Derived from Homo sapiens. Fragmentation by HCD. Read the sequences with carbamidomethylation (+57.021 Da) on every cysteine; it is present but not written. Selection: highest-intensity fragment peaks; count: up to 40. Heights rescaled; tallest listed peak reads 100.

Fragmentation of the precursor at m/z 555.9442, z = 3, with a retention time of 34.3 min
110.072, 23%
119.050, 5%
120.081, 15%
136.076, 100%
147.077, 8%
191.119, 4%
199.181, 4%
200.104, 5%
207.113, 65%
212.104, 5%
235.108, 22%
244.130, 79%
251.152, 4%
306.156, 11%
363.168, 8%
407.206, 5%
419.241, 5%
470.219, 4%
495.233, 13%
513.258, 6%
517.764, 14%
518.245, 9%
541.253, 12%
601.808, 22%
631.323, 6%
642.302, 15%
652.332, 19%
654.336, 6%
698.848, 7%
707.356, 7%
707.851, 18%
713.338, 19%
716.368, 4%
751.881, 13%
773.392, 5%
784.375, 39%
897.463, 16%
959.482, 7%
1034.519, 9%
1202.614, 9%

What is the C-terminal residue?
Glutamine, i.e. Q.

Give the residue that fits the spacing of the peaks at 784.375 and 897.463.
A difference of 113.088 is observed; it matches leucine or isoleucine (L/I), residue mass 113.084.

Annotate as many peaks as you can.
m/z 147.077: y1
m/z 244.130: y2
m/z 495.233: y5
m/z 642.302: y6
m/z 713.338: y7
m/z 784.375: y8
m/z 897.463: y9
m/z 1034.519: y10
m/z 517.764: y10++
m/z 1202.614: y12
m/z 601.808: y12++
m/z 652.332: y13++
m/z 716.368: y14++
m/z 751.881: y15++
m/z 235.108: b2
m/z 363.168: b3
m/z 707.356: y14-H2O++
m/z 707.851: y14-NH3++
m/z 207.113: a2
m/z 200.104: AQ internal
m/z 251.152: HI internal
m/z 306.156: PAH internal
m/z 407.206: TPAH internal
m/z 419.241: PAHI internal
m/z 110.072: Imm-H
m/z 120.081: Imm-F
m/z 136.076: Imm-Y

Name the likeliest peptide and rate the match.
YAQTPAHIAAFGGHPQ
Confidence: 0.99
Also possible: -

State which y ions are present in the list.
y1, y2, y5, y6, y7, y8, y9, y10, y12, y13, y14 and y15.

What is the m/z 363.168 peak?
The peak at m/z 363.168 belongs to b3, i.e. the first 3 residues (YAQ), charge 1+.

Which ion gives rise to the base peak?
The m/z 136.076 peak is Imm-Y, meaning the immonium ion of tyrosine.

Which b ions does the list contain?
b2 and b3.